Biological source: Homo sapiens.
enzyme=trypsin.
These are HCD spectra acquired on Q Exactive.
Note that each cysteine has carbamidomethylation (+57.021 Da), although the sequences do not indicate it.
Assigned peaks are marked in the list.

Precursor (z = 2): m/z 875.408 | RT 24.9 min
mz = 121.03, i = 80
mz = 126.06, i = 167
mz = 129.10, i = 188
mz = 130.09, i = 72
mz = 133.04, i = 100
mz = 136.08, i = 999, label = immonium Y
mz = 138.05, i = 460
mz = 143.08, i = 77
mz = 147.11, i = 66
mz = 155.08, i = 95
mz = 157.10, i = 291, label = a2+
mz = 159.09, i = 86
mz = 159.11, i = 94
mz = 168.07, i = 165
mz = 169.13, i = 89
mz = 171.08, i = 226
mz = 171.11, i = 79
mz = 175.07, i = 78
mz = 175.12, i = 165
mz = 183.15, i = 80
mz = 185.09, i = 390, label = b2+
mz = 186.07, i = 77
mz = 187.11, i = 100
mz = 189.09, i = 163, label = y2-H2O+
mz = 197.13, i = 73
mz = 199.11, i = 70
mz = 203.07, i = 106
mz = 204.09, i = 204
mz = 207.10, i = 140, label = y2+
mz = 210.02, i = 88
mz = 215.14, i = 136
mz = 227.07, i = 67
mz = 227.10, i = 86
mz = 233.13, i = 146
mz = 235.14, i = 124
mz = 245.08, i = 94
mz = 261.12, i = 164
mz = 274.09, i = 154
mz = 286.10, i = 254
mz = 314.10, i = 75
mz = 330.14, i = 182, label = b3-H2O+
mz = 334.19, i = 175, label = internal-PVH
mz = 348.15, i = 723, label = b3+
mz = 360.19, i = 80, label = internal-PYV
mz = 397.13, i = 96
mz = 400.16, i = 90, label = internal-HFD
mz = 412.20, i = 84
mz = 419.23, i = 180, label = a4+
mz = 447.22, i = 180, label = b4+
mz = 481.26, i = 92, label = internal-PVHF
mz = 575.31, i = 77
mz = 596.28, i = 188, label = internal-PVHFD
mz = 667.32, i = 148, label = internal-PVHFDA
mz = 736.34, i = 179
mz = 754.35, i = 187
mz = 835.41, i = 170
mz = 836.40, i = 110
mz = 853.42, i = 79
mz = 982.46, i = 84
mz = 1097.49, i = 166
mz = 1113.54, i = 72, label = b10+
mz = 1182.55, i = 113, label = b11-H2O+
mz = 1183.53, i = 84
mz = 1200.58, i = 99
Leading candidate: SPYVPVHFDASVEDST (85%); alternatively anything else (15%)
Modified residues: none | Molecular formula: C78H112N18O28 | Theoretical neutral mass: 1748.7893 Da | Bond coverage: 5 of 15 | Source protein: Ribonuclease pancreatic (RNASE1, P07998) | Protein positions: 141-156 | Protein's organism: Homo sapiens | Observed mass: 1748.801 Da | Cleavage: one end was not made by the enzyme | Residues whose order the peaks leave open: S1-P2, P5-A10, S11-D14, S15-T16